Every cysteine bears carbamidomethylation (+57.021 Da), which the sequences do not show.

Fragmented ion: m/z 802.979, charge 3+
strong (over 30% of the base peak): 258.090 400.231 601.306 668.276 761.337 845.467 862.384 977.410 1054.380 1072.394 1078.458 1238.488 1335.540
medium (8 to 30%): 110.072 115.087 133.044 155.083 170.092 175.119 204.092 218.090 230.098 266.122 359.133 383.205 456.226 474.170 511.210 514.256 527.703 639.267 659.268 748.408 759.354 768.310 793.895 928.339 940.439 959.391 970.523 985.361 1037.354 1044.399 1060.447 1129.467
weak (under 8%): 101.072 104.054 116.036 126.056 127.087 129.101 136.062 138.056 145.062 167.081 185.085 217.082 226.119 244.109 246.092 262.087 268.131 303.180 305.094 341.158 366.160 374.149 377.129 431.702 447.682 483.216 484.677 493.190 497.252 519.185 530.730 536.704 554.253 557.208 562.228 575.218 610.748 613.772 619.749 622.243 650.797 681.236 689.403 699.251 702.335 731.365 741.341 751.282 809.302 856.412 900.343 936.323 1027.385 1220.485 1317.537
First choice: NMQHQECGSPCTDTCSNPQR, 99%
PTMs: only the fixed ones
Share of listed intensity explained: 70%
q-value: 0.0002
Protein: Mucin-5B (MUC5B, Q9HC84)
Peptide ends: one end was not made by the enzyme
Stretches of unproven order: N1-M2, S16-N17
Ions assigned: 101.072 (imm. Q), 104.054 (imm. M), 110.072 (imm. H), 133.044 (imm. C(cam)), 145.062 (internal GS), 175.119 (y1), 217.082 (internal TD), 226.119 (internal PQ), 230.098 (internal PC-CO), 246.092 (b2), 258.090 (internal PC), 262.087 (internal CT), 303.180 (y2), 305.094 (internal CGS), 374.149 (b3), 383.205 (y3-NH3), 400.231 (y3), 483.216 (a4), 497.252 (y4-NH3), 511.210 (b4), 530.730 (y9-H2O²⁺), 536.704 (b9²⁺), 575.218 (internal PCTDT), 601.306 (y5), 610.748 (y10-H2O²⁺), 619.749 (y10²⁺), 622.243 (b5-NH3), 639.267 (b5), 659.268 (y11-H2O²⁺), 668.276 (y11²⁺), 751.282 (b6-NH3), 761.337 (y6), 768.310 (b6), 862.384 (y7), 900.343 (a7), 928.339 (b7), 977.410 (y8), 985.361 (b8), 1044.399 (a9), 1054.380 (b9-H2O), 1060.447 (y9-H2O), 1072.394 (b9), 1078.458 (y9), 1220.485 (y10-H2O), 1238.488 (y10), 1317.537 (y11-H2O), 1335.540 (y11)

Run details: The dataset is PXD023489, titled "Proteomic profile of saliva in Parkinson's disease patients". The sample originates from Homo sapiens. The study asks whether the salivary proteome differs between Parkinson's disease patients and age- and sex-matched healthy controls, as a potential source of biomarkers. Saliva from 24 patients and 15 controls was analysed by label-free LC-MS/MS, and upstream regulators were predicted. Saliva in urea buffer, reduced with TCEP, alkylated with IAA, SP3 bead cleanup, trypsin/Lys-C digestion; nanoAcquity BEH C18 nanoLC (160 min gradient) coupled to Q Exactive, data-dependent top-12, label-free. Sample conditions: material: saliva. Peptides were generated by digestion with trypsin. These spectra were measured on Q Exactive.